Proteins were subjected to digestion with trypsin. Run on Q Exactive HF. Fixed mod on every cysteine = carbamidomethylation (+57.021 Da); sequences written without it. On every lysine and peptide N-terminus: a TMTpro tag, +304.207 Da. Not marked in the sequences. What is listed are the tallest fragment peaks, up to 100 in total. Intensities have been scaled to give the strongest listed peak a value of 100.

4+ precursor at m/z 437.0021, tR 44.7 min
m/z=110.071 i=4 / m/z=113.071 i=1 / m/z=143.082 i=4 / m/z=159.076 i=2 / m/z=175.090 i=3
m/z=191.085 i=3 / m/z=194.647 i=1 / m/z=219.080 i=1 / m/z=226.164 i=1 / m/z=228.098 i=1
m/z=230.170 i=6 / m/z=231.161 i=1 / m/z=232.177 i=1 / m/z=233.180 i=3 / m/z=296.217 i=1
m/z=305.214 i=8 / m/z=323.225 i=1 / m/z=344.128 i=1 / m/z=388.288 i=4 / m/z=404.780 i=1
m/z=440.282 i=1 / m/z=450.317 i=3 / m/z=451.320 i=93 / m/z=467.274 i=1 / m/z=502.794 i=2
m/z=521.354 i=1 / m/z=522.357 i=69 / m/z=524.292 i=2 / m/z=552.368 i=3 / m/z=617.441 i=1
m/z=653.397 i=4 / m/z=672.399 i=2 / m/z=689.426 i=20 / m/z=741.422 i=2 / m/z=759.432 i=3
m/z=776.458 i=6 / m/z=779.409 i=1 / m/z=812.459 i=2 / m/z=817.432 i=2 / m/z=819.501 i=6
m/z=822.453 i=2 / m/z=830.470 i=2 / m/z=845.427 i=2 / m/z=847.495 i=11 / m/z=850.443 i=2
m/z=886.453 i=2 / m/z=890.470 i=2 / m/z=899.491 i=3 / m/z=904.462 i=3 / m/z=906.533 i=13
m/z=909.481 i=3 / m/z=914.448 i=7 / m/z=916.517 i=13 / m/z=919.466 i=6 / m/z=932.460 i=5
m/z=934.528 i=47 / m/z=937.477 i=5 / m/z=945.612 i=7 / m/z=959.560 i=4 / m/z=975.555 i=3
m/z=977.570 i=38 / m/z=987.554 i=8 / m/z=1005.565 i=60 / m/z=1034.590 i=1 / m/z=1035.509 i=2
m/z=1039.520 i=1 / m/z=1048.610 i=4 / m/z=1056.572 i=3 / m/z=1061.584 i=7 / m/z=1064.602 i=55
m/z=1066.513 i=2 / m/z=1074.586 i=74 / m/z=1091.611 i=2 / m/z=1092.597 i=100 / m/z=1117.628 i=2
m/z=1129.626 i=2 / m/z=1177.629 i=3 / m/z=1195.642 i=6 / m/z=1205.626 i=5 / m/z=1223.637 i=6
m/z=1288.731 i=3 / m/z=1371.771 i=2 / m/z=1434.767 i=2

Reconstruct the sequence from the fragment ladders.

Given a precursor m/z of 437.0021 and a charge of 4+, the neutral mass equals 1743.979 Da.

y series, read from the C-terminus, beginning at water plus a proton (19.018):
y1 451.320: +432.302 = K(+304.21)
y2 522.357: +71.037 = A
y3 653.397: +131.040 = M
y? 1056.572: +403.175 = an open gap
Beyond the last y ion, up to the whole peptide (MH+): 688.41 = an open gap

b ladder (N-terminus first), start = proton (1.007):
b? 689.426: +688.419 = an open gap
b? 776.458: +87.032 = S
b? 847.495: +71.037 = A
b? 934.528: +87.033 = S
b? 1005.565: +71.037 = A
b? 1092.597: +87.032 = S
b? 1223.637: +131.040 = M
The last b ion falls 503.34 short of MH+ minus water, which corresponds to a gap, perhaps A + K(+304.21)

Sequence with mass gaps: <gap 688.419>SASASMAK.

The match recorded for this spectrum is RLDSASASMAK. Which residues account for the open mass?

(tmtpro)-RLD accounts for the 688.419 gap (calc. 688.419).
Whole peptide: calculated 1743.980 Da, measured 1743.979.

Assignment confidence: 99%
Peaks accounted for: 159.076 -> int SA, 191.085 -> int SM-CO, 219.080 -> int SM, 226.164 -> y1++, 231.161 -> b1++, 305.214 -> cleaved tag, 451.320 -> y1, 522.357 -> y2, 653.397 -> y3, 672.399 -> b3-NH3, 689.426 -> b3, 759.432 -> b4-NH3, 776.458 -> b4, 819.501 -> a5, 830.470 -> b5-NH3, 847.495 -> b5, 906.533 -> a6, 916.517 -> b6-H2O, 934.528 -> b6, 977.570 -> a7, 987.554 -> b7-H2O, 1005.565 -> b7, 1056.572 -> y8, 1064.602 -> a8, 1074.586 -> b8-H2O, 1092.597 -> b8, 1195.642 -> a9, 1205.626 -> b9-H2O, 1223.637 -> b9